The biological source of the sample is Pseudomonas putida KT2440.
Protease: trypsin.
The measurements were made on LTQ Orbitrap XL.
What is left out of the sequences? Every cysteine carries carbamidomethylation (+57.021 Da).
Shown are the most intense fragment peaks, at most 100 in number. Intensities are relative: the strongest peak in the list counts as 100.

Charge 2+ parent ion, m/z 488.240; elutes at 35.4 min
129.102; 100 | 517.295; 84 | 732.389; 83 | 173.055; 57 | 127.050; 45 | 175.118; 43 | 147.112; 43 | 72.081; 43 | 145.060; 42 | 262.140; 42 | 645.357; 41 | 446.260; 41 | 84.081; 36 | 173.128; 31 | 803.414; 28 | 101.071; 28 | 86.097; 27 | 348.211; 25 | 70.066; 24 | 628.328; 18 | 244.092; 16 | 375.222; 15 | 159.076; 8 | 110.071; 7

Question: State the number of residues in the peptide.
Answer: Its length is 10 residues.

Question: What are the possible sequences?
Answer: GDASQAALDK - 99%

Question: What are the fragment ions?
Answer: imm(K-17) = 84.081 | imm(L/I) = 86.097 | imm(Q) = 101.071 | y1-18 = 129.102 | a2 = 145.060 | y1 = 147.112 | AS internal = 159.076 | b2 = 173.055 | b3 = 244.092 | y2 = 262.140 | y3 = 375.222 | y4 = 446.260 | y5 = 517.295 | y6-17 = 628.328 | y6 = 645.357 | y7 = 732.389 | y8 = 803.414

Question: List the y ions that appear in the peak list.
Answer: y1, y2, y3, y4, y5, y6, y7 and y8.

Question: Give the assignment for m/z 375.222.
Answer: The signal at m/z 375.222 is annotated y3: the last 3 residues (LDK), charge 1+.